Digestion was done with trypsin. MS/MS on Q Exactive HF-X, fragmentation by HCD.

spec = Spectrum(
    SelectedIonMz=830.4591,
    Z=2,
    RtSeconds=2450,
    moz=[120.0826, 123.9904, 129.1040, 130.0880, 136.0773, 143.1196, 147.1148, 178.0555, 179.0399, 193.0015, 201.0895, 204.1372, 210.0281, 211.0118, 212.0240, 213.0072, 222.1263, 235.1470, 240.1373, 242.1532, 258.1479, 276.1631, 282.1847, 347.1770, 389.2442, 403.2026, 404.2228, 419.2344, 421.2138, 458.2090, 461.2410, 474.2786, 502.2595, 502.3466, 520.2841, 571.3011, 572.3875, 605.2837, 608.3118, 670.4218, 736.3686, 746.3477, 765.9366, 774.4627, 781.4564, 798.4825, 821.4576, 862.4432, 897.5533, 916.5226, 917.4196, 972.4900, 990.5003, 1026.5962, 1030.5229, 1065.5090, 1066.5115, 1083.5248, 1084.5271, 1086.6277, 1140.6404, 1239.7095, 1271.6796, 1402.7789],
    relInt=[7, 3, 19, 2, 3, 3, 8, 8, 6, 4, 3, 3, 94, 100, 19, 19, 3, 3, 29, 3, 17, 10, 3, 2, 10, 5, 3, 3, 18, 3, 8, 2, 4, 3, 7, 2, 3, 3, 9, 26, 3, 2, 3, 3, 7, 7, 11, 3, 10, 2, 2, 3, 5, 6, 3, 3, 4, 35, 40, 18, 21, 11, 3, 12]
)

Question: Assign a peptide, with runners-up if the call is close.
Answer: EKYVNEVQPALIEK, very high, 99%

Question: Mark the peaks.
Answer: 129.10 (y1-H2O); 130.09 (y1-NH3); 136.08 (imm Y); 147.11 (y1); 240.14 (b2-H2O); 258.15 (b2); 282.18 (internal PAL); 389.24 (y3); 403.20 (b3-H2O); 421.21 (b3); 520.28 (b4); 670.42 (y6); 746.35 (b6-NH3); 765.94 (y13++); 781.46 (y7-NH3); 798.48 (y7); 821.46 (precursor-H2O++); 862.44 (b7); 897.55 (y8); 972.49 (b8-H2O); 990.50 (b8); 1026.60 (y9); 1140.64 (y10); 1239.71 (y11); 1271.68 (b11); 1402.78 (y12)

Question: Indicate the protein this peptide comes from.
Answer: Large ribosomal subunit protein uL5 (rplE, A0AB35G0G1, Leuconostoc gelidum), residues 7 to 20.

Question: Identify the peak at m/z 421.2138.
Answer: You are looking at b3 at m/z 421.2138, which corresponds to the first 3 residues (EKY), charge 1+.

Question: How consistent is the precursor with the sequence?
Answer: Computed m/z 830.4512, giving +9.5 ppm error.

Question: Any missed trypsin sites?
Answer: Cleavage did not occur after K2; the total is 1.